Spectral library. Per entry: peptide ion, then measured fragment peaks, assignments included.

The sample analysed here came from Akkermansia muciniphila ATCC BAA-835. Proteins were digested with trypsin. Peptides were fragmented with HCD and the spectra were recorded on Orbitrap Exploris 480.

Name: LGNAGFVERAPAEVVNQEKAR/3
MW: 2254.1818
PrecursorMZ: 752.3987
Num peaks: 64
101.071 8 Q immonium
120.081 11 F immonium
129.102 32
136.076 34
166.086 12
171.113 10 b2+
172.071 17 internal-GN
175.119 9 y1+
216.098 15
226.083 7
243.109 36 internal-NQ
249.124 9
260.136 8
267.135 21
278.114 9
285.156 30 b3+
328.197 10 a4+
356.193 11 b4+
363.167 15
364.150 11
371.166 11
373.202 6 y6++
422.736 7 y7++
503.296 6 y4+
567.286 9
569.378 7
620.318 7
622.309 10
631.354 9 y5+
656.836 10 b13++
668.449 9
695.704 8 y19+++
697.701 8
698.024 6
714.707 7 y20+++
714.887 9
734.405 9 y13++
745.396 32 y6+
750.410 19
785.926 29
798.929 18 y14++
820.436 9
821.444 43
844.462 24 y7+
848.461 39 y15++
856.963 57
921.995 26 y16++
938.497 21
941.992 12 y17-NH3++
943.529 10 y8+
950.506 97 y17++
986.023 34 y18++
995.509 11
1015.535 7 b10+
1036.508 7
1043.049 15 y19++
1044.034 6
1063.054 9
1071.563 35 y20++
1100.592 8
1133.562 100
1240.656 6 y11+
1261.620 8
1312.663 8 b13+
Certainty: 99%

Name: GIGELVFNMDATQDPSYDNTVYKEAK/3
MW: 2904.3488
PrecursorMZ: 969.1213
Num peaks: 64
104.053 9 M immonium
110.071 18
120.081 12 F immonium
129.102 82 y1-H2O+
143.118 39 a2+
147.113 9 y1+
171.113 19 b2+
183.149 39
187.071 18
199.108 8
211.144 29
216.134 19
218.150 8 y2+
228.134 12 b3+
249.072 13
300.156 25 internal-IGE
326.171 31
329.185 14 y3-H2O+
347.177 16
357.176 22 b4+
416.195 17
434.207 42
442.267 13 a5+
459.209 100
470.265 11 b5+
475.286 9 y4+
541.338 10 a6+
569.329 9 b6+
572.292 15
638.353 17 y5+
707.846 20 y12++
861.406 19
915.442 8 y16++
923.348 10
925.980 10
926.233 11
952.511 13 y8+
966.492 9
972.944 9 y17++
973.456 12
1038.462 10 y18++
1067.530 9 y9+
1089.546 11
1089.864 12
1090.221 13
1094.291 9
1094.522 10
1095.506 13
1095.991 16
1122.301 9
1122.567 14
1127.573 15
1143.584 11
1150.834 10
1169.025 29 y20++
1218.565 12 y21++
1219.051 20
1230.619 10 y10+
1233.970 8
1275.586 11
1288.606 10
1368.650 11
1414.689 47 y12+
1529.711 10 y13+
Certainty: 99%

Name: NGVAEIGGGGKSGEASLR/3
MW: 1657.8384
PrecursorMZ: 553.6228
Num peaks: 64
110.071 11
129.102 55
144.076 11 a2+
147.114 11
157.097 26
172.072 40 b2+
175.119 12 y1+
185.165 40
201.087 14
213.159 30
218.152 11
244.166 13
247.076 9
271.140 31 b3+
272.124 69
288.206 9 y2+
304.098 10
317.221 9
327.167 30
354.220 28
375.174 10
397.736 31
403.165 18
439.252 11
446.279 9 y4+
448.259 100
457.292 45
490.287 20
502.303 20
503.305 23
504.801 59
509.767 15 y11++
510.297 12
536.328 12
538.279 81 y12++
539.291 20
545.333 56
545.804 10
570.372 43
594.821 52 y13++
603.346 78
604.348 91
632.344 13 y6+
650.335 16 y14-H2O++
651.388 13
659.342 24 y14++
676.860 9
694.860 89 y15++
702.415 40
703.417 74
707.430 39
719.372 24 y7+
773.395 30
777.894 12
794.462 42
834.458 32
864.502 13
892.458 18
895.512 90
948.499 9
949.484 38
979.486 48
1006.506 93
1075.553 27 y12+
Certainty: 99%